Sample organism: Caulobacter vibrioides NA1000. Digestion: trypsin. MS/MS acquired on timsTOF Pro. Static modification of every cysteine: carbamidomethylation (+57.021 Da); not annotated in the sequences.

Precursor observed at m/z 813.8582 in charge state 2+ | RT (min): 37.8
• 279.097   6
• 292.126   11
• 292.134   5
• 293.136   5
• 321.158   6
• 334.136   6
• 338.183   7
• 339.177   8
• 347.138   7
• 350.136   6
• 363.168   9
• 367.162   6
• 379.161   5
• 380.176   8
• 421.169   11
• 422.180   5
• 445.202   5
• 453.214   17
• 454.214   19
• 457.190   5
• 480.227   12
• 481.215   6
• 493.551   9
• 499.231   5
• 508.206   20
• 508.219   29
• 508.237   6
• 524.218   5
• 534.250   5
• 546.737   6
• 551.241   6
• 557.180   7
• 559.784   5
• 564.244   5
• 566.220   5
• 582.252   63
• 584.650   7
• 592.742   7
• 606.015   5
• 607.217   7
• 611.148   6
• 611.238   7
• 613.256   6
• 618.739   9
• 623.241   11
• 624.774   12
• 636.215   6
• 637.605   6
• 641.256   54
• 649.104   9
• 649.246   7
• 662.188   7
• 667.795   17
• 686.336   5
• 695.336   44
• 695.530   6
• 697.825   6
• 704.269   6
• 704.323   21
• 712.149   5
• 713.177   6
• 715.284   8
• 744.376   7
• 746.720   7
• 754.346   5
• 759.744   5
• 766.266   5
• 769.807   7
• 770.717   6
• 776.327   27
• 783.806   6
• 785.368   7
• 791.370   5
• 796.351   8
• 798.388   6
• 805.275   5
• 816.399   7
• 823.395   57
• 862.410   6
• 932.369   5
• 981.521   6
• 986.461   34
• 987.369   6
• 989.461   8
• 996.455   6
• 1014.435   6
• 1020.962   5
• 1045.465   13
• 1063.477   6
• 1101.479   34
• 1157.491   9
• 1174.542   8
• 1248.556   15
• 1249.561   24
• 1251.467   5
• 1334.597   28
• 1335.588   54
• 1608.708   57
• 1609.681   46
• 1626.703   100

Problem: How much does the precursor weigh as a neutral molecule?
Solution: That works out to 1625.702 Da: (m/z − 1.00728) × 2.

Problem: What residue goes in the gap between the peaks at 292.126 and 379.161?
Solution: The peaks are 87.035 apart, matching serine (S) with residue mass 87.032.

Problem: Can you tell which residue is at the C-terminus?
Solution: Arginine (R)

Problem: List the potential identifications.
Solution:
* GYASFDYQLEDYR | 99%

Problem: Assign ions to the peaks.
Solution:
279.097  int DY
292.126  b3
321.158  y2-NH3
338.183  y2
350.136  int SFD
379.161  b4
421.169  int ASFD
453.214  y3
508.219  b5-H2O
551.241  y8++
564.244  y4-H2O
582.252  y4
623.241  b6-H2O
624.774  y9++
641.256  b6
695.336  y5
823.395  y6
932.369  b8
986.461  y7
1045.465  b9
1101.479  y8
1157.491  b10-NH3
1248.556  y9
1335.588  y10
1626.703  prec

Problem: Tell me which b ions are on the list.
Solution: b3, b4, b6, b8 and b9.